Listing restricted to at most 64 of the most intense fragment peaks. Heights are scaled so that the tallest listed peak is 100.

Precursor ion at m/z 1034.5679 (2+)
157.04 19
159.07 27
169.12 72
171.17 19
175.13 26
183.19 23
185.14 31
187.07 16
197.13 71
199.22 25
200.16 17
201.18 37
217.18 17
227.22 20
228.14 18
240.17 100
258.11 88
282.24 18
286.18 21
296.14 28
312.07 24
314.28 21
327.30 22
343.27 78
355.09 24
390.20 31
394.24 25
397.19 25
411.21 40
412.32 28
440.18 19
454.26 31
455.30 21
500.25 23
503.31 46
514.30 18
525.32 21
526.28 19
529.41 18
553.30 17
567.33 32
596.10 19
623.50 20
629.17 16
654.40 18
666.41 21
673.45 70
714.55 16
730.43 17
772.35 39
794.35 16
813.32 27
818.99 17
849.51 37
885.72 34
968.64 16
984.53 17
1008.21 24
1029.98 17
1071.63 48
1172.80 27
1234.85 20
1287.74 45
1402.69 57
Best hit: ISGLPVVDDTGELVGIITNR
Assignment confidence: 99%
Calculated monoisotopic mass: 2067.1212 Da; Precursor error: +0.0 ppm; Explained intensity: 45%; Backbone bonds with an ion: 14 of 19; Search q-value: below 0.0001; Order not fixed by the main ion series: I1-S2, P5-V6, G11-E12, G15-I16, T18-N19
Assigned peaks:
157.04 19 y1-H2O+
159.07 27 ?
169.12 72 ?
171.17 19 ?
175.13 26 y1+
183.19 23 b2-H2O+
185.14 31 ?
187.07 16 ?
197.13 71 ?
199.22 25 ?
200.16 17 ?
201.18 37 b2+
217.18 17 ?
227.22 20 ?
228.14 18 ?
240.17 100 b3-H2O+
258.11 88 b3+
282.24 18 ?
286.18 21 ?
296.14 28 ?
312.07 24 ?
314.28 21 ?
327.30 22 ?
343.27 78 a4+
355.09 24 ?
390.20 31 y3+
394.24 25 ?
397.19 25 ?
411.21 40 ?
412.32 28 ?
440.18 19 ?
454.26 31 ?
455.30 21 ?
500.25 23 ?
503.31 46 y4+
514.30 18 ?
525.32 21 ?
526.28 19 ?
529.41 18 ?
553.30 17 ?
567.33 32 b6+
596.10 19 ?
623.50 20 ?
629.17 16 ?
654.40 18 ?
666.41 21 b7+
673.45 70 y6+
714.55 16 ?
730.43 17 ?
772.35 39 y7+
794.35 16 ?
813.32 27 ?
818.99 17 ?
849.51 37 y16++
885.72 34 y8+
968.64 16 ?
984.53 17 ?
1008.21 24 ?
1029.98 17 ?
1071.63 48 y10+
1172.80 27 y11+
1234.85 20 ?
1287.74 45 y12+
1402.69 57 y13+

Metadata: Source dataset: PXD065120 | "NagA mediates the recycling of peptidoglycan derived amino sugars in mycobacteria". The sample comes from Mycolicibacterium smegmatis. Sample details: material: whole cells; medium: Middlebrook 7H9; time: mid-exponential phase (OD600 0.8); genotype: wild type. The sample was digested using trypsin. The spectra were recorded on Orbitrap Fusion. Low-resolution MS/MS; allow 0.5 m/z on fragment masses.